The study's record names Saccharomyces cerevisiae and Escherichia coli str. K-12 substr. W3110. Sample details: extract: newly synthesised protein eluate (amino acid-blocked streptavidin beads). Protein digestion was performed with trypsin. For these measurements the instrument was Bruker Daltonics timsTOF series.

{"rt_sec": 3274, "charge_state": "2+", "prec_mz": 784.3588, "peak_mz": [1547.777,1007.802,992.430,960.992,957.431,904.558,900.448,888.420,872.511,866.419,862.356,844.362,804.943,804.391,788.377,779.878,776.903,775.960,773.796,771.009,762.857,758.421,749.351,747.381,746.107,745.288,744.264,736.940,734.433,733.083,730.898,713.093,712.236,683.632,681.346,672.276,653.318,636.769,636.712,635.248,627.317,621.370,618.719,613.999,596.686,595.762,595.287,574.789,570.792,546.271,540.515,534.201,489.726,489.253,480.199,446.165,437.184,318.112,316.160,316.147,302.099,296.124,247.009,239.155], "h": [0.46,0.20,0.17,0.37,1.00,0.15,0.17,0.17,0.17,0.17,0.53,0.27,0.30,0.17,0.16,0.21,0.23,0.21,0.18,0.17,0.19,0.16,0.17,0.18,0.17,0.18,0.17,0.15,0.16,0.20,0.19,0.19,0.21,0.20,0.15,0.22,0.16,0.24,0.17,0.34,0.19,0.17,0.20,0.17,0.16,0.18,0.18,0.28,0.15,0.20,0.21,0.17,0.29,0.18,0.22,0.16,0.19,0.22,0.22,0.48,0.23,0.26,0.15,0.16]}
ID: SDLMGEQTILC(cam)GML (prob. 60%)
Measured neutral mass: 1566.703 Da
Fragment matches: 957.431 [b9-H2O], 862.356 [b8], 316.147 [b3], 844.362 [b8-H2O], 480.199 [y4]